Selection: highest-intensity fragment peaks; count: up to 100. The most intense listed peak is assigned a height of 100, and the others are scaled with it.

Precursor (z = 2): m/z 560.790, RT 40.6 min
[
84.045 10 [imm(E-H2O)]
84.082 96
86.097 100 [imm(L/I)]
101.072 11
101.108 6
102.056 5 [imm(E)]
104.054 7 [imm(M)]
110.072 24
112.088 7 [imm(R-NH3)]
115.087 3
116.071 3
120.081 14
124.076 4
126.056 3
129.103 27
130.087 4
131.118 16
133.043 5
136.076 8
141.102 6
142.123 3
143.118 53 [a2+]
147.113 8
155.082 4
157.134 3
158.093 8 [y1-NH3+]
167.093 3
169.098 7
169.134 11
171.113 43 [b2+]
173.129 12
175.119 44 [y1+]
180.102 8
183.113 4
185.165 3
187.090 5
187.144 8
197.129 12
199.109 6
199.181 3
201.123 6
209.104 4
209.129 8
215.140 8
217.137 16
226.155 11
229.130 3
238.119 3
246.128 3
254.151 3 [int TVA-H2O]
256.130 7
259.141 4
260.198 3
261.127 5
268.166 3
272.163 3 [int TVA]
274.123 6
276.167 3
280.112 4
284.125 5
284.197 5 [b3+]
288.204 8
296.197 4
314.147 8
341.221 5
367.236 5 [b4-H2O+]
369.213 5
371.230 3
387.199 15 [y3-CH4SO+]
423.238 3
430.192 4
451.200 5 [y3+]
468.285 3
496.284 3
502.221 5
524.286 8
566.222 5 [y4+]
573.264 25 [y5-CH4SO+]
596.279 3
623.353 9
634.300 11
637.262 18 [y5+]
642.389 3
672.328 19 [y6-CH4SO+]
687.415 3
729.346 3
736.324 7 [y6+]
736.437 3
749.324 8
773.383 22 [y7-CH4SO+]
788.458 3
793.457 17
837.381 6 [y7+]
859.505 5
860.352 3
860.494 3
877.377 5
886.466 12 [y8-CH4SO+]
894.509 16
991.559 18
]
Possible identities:
#1 AVLTVADM(ox)ER: 99%
Mods: oxidation on M8
Elemental formula: C46H81N13O17S
Calculated monoisotopic mass: 1119.5594 Da
Cleavages seen: 7 of 9
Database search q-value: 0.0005
From protein: T-complex protein 1 subunit epsilon (CCT5, P48643)
Residues: 192-201
Precursor neutral mass: 1119.565 Da
Termini: one end was not made by the enzyme
Order not fixed by the main ion series: A1-V2, M8-E9

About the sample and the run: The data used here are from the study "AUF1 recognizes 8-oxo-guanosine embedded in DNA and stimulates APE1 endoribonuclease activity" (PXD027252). The sample was prepared from Homo sapiens. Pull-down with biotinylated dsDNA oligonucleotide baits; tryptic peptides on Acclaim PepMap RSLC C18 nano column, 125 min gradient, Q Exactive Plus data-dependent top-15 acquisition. Cleaved with trypsin. Fragmentation = HCD.